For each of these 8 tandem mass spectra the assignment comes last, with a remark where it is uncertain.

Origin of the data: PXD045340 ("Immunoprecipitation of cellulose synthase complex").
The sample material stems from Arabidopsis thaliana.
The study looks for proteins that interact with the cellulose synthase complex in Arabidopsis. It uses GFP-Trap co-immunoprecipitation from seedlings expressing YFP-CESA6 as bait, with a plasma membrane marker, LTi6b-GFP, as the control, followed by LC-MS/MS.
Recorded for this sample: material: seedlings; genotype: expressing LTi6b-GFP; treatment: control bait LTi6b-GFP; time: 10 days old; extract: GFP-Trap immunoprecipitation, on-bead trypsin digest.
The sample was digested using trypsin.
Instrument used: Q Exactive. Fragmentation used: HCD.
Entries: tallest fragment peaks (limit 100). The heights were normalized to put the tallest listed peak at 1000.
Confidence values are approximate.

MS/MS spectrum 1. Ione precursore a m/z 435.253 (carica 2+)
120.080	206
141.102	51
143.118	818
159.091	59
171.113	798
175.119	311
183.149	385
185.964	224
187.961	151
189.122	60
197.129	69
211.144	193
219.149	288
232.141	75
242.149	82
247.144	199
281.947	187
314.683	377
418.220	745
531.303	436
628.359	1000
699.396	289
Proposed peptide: GLAPLWGR [confident]
Molecular formula: C41H64N12O9
Bond coverage: 6 of 7
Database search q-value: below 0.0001
Peaks accounted for: 628.359 y5 | 143.118 a2 | 171.113 b2 | 418.220 y3 | 531.303 y4 | 183.149 int PL-CO | 314.683 y5(2+) | 175.119 y1 | 699.396 y6 | 211.144 int PL | 242.149 b3 | 232.141 y2 | 159.091 imm(W)

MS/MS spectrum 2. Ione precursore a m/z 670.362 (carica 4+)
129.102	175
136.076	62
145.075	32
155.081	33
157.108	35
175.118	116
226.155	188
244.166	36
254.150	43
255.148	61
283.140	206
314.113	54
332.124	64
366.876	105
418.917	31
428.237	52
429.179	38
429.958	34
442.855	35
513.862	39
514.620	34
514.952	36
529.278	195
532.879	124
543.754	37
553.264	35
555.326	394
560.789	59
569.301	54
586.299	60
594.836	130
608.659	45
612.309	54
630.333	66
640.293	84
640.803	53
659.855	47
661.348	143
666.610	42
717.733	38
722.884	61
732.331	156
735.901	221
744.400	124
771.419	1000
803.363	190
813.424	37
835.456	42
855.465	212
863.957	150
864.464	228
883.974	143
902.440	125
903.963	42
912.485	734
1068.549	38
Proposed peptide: RKEDTPKPGQPGQAPRPAGPGAAAAPR [probable]
Molecular formula: C114H188N40O35
Bond coverage: 9 of 26
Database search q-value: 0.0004
Peaks accounted for: 771.419 y17(2+) | 912.485 y20(2+) | 864.464 y19(2+) iso1 | 855.465 b7 | 283.140 int PGQ | 529.278 b4 | 226.155 int PK | 863.957 y19(2+) | 594.836 y13(2+) | 175.118 y1 | 630.333 b5 | 255.148 y2-NH3 | 722.884 y16(2+) | 560.789 b10-NH3(2+) | 569.301 b10(2+) | 612.309 b5-H2O | 428.237 b7(2+) | 608.659 y20(3+) | 903.963 y20-NH3(2+) | 835.456 y18(2+) | 514.952 y17(3+) iso1 | 157.108 y1-H2O | 514.620 y17(3+) | 155.081 int PG

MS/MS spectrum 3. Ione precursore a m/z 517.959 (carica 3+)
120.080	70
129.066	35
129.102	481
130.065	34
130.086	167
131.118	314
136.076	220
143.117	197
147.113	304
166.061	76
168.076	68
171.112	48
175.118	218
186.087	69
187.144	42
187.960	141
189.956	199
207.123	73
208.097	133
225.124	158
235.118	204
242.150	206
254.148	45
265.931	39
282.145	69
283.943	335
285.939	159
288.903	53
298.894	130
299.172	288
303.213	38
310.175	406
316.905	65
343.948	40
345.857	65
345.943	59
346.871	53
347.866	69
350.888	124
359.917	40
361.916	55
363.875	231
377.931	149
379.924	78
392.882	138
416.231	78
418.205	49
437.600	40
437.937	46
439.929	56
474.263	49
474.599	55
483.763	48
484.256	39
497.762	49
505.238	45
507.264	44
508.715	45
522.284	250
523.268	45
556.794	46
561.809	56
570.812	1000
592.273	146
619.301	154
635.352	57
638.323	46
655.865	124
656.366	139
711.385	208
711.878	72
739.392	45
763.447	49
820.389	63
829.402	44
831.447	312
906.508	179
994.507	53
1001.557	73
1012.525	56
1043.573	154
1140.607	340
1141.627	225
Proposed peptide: IQGIPHLRPTEYK [confident]
Molecular formula: C71H114N20O19
Bond coverage: 7 of 12
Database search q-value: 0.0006
Peaks accounted for: 570.812 y9(2+) | 129.102 y1-H2O | 310.175 y2 | 1140.607 y9 | 147.113 y1 | 299.172 b3 | 522.284 y8(2+) | 136.076 imm(Y) | 711.385 y12-NH3(2+) | 242.150 b2 | 906.508 y7 | 130.086 y1-NH3 | 225.124 b2-NH3 | 1043.573 y8 | 619.301 y5-H2O | 656.366 y11(2+) iso1 | 655.865 y11(2+) | 282.145 b3-NH3 | 561.809 y9-H2O(2+)

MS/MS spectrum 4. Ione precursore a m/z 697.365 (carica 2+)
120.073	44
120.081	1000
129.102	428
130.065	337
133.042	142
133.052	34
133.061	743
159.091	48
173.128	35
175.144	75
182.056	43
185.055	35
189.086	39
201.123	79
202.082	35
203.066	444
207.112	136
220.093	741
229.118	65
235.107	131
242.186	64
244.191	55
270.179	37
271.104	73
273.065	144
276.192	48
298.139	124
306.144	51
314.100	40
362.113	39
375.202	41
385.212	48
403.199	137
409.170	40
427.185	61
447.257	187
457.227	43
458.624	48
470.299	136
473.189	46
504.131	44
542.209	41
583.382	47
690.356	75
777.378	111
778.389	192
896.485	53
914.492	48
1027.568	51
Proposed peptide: IKIDIDESLFSN [confident]
Molecular formula: C62H100N14O22
Bond coverage: 7 of 11
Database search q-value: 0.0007
Peaks accounted for: 120.081 imm(F) | 133.061 y1 | 220.093 y2 | 203.066 y2-NH3 | 207.112 int FS-CO | 470.299 b4 | 235.107 int FS | 201.123 int SL | 229.118 int ID | 242.186 b2 | 896.485 b8-H2O | 1027.568 b9 | 914.492 b8 | 583.382 b5 | 473.189 int DIDE | 457.227 int IDID | 202.082 y2-H2O | 173.128 int SL-CO

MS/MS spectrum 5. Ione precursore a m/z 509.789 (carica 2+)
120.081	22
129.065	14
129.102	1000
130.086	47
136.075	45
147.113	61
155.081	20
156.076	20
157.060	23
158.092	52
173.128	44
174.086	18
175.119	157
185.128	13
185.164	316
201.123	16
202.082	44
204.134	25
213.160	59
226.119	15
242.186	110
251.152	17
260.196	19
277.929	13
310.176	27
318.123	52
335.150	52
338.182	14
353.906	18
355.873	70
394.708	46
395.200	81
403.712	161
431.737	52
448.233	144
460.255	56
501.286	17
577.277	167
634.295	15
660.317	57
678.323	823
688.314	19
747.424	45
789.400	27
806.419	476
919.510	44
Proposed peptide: VLKTELC[Carbamidomethyl]R [confident]
Molecular formula: C43H79N13O13S
Bond coverage: 7 of 7
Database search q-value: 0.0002
Peaks accounted for: 678.323 y5 | 806.419 y6 | 185.164 a2 | 577.277 y4 | 403.712 y6(2+) | 175.119 y1 | 448.233 y3 | 242.186 int LK | 395.200 y6-NH3(2+) | 213.160 b2 | 660.317 y5-H2O | 460.255 y7(2+) | 158.092 y1-NH3 | 335.150 y2 | 318.123 y2-NH3 | 394.708 y6-H2O(2+) | 919.510 y7

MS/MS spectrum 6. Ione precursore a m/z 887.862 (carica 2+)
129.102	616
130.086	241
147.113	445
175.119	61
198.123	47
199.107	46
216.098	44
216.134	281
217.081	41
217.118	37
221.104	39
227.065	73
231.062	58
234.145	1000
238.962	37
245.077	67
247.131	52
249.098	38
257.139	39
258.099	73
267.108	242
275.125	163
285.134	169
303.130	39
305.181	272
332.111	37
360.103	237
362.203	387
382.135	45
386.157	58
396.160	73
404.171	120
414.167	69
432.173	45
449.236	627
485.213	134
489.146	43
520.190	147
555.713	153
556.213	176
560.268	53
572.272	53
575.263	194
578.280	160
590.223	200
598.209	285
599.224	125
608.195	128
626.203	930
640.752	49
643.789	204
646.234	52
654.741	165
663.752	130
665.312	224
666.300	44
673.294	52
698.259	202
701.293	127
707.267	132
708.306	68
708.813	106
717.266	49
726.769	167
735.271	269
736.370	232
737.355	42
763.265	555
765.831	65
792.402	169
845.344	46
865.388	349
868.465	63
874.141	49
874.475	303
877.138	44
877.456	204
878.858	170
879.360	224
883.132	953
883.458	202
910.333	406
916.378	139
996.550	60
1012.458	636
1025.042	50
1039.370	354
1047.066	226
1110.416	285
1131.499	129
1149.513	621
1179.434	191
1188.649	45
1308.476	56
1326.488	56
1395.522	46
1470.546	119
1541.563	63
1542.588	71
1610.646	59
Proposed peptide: [Acetyl]-SDDEHHFEASESGASK [confident]
Molecular formula: C72H103N21O32
Bond coverage: 14 of 15
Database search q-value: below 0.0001
Peaks accounted for: 234.145 y2 | 626.203 b5 | 1012.458 y10 | 449.236 y5 | 1149.513 y11 | 129.102 y1-H2O | 763.265 b6 | 147.113 y1 | 910.333 b7 | 362.203 y4 | 1039.370 b8 | 865.388 y9 | 1110.416 b9 | 598.209 a5 | 216.134 y2-H2O | 305.181 y3 | 735.271 a6 | 267.108 int EH | 130.086 y1-NH3 | 360.103 b3 | 665.312 y7 | 879.360 precursor-NH3(2+) | 643.789 y12(2+) | 698.259 b12-H2O(2+) | 590.223 b10-H2O(2+) | 575.263 y11(2+) | 1179.434 b10-H2O | 556.213 b9(2+) iso1 | 878.858 precursor-H2O(2+) | 285.134 int HF | 726.769 b13-H2O(2+) | 654.741 b11-H2O(2+) | 275.125 int HH | 578.280 y6 | 555.713 b9(2+) | 520.190 b8(2+) | 485.213 int HFEA | 707.267 b12(2+) | 663.752 b11(2+) | 1131.499 y11-H2O | 608.195 b5-H2O | 599.224 b10(2+) | 404.171 int EHH | 1470.546 b13 | 708.813 y13(2+) iso1 | 227.065 b2-H2O | 708.306 y13(2+) | 245.077 b2 | 765.831 y14(2+) | 1541.563 b14 | 386.157 int EHH-H2O | 231.062 int DD | 1308.476 b11-H2O | 1326.488 b11 | 560.268 y6-H2O | 247.131 int HH-CO | 1395.522 b12-H2O | 382.135 int DEH | 216.098 int SGA | 489.146 b4 | 217.081 a2 | 257.139 int HF-CO | 303.130 int SGAS | 249.098 int EH-H2O | 332.111 a3 | 217.118 y2-NH3

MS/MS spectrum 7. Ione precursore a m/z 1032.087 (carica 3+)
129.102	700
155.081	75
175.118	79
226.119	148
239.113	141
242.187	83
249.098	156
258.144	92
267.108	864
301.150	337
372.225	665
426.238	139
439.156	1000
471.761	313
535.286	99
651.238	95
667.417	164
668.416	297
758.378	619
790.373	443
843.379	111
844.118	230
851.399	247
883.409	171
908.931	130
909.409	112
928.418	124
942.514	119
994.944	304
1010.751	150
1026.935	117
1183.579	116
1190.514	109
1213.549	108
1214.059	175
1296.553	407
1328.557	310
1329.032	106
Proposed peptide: HEGDPDFEDGDDADFPM[Oxidation]MDEGRQPLSR [possible] or HEGDPDFEDGDDADFPMM[Oxidation]DEGRQPLSR [possible]
Peaks accounted for (top candidate): 439.156 b4 | 267.108 b2 | 758.378 y13-CH4SO(2+) | 790.373 y13(2+) | 1296.553 y23-CH4SO(2+) | 471.761 y8(2+) | 1328.557 y23(2+) | 994.944 y18-CH4SO(2+) | 883.409 y15(2+) | 249.098 b2-H2O | 1010.751 precursor-CH4SO(3+) | 239.113 a2 | 426.238 int QPLS | 942.514 y8 | 1026.935 y18(2+) | 651.238 b6 | 175.118 y1

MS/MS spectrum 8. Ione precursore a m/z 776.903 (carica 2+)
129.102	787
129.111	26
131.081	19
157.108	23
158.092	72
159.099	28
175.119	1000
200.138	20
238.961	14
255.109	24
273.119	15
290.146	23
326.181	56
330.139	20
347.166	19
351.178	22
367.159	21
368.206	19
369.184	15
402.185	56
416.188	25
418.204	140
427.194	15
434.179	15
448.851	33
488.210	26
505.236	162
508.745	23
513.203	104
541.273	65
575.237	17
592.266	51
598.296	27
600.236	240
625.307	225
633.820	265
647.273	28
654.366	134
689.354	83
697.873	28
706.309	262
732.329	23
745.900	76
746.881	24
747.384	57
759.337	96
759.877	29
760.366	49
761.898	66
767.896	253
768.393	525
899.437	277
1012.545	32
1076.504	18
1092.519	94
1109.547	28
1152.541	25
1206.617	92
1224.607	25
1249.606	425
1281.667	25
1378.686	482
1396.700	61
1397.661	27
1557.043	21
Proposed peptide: SAKPGGRPFGGPPGDR [confident]
Molecular formula: C67H105N23O20
Bond coverage: 8 of 15
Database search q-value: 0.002
Peaks accounted for: 175.119 y1 | 768.393 precursor-NH3(2+) | 1378.686 b15 | 1249.606 y13-NH3 | 899.437 y9 | 633.820 y13(2+) | 767.896 precursor-H2O(2+) | 625.307 y13-NH3(2+) | 654.366 b7 | 689.354 y14-NH3(2+) | 158.092 y1-NH3 | 541.273 y5 | 697.873 y14(2+) | 598.296 y6 | 290.146 y2 | 157.108 y1-H2O | 367.159 int PPGD | 200.138 int AK | 330.139 y3-NH3 | 131.081 a2 | 347.166 y3 | 368.206 int PGGR | 273.119 y2-NH3 | 427.194 y4-NH3